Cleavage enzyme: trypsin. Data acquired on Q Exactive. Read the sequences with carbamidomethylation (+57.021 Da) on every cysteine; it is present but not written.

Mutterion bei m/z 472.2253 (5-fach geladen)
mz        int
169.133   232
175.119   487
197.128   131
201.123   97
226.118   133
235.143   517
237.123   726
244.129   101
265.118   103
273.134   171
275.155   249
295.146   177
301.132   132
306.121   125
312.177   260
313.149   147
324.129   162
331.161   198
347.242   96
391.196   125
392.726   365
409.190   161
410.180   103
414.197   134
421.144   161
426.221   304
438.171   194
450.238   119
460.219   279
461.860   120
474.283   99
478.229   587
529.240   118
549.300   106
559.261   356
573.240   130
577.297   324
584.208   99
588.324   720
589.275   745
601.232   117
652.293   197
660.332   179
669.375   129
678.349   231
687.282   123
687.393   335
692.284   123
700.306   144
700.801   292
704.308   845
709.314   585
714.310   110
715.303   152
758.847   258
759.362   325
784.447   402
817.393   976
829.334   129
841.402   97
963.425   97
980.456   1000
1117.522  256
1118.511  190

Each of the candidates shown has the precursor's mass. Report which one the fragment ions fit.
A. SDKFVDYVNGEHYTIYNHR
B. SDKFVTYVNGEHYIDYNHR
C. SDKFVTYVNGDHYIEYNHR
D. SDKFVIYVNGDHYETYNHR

Final answer: B, SDKFVTYVNGEHYIDYNHR. Match counts for b and y ions: 8 for A, 18 for B, 13 for C and 8 for D.

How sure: 0.99
Fragment annotation:
175.12 y(1)
201.12 int(VT)
237.12 int(TY-CO)
244.13 int(DK)
265.12 int(TY)
273.13 y(6)(3+)
295.15 y(4)(2+)
306.12 int(GEH-H2O)
312.18 y(2)
313.15 b(3)-H2O
324.13 int(GEH)
331.16 b(3)
391.20 int(DKF)
409.19 y(3)-NH3
426.22 y(3)
438.17 int(NGEH)
460.22 b(4)-H2O
478.23 b(4)
529.24 int(HYID)
549.30 a(5)
559.26 y(8)(2+)
577.30 b(5)
652.29 y(10)(2+)
660.33 b(6)-H2O
678.35 b(6)
687.28 y(5)-NH3
700.31 y(11)-H2O(2+)
700.80 y(11)-NH3(2+)
704.31 y(5)
709.31 y(11)(2+)
758.85 y(12)(2+)
817.39 y(6)
841.40 b(7)
963.43 y(7)-NH3
980.46 y(7)
1117.52 y(8)